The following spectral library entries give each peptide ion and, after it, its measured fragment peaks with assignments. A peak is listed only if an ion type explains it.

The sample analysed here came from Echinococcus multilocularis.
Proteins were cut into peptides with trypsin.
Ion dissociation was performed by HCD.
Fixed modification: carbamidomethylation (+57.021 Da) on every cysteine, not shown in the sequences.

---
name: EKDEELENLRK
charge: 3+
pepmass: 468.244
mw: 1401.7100
msms:
  102.055: 445  # a1+
  129.102: 1000  # y1-H2O+
  130.087: 152  # y1-NH3+
  147.113: 205  # y1+
  217.082: 188  # internal-DE-CO
  240.135: 209  # b2-H2O+
  245.077: 172  # internal-DE
  257.161: 92  # y4-NH3++
  265.674: 89  # y4++
  303.213: 117  # y2+
  355.162: 133  # b3-H2O+
  374.119: 148  # internal-DEE
  386.736: 97  # y6++
  416.298: 144  # y3+
  462.243: 144  # prec-H2O+++
  484.202: 119  # b4-H2O+
  513.312: 130  # y4-NH3+
  530.340: 502  # y4+
  573.292: 123  # y9++
  613.244: 161  # b5-H2O+
  641.371: 125  # y5-H2O+
  642.356: 158  # y5-NH3+
  659.383: 417  # y5+
  772.463: 122  # y6+
Certainty: 0.99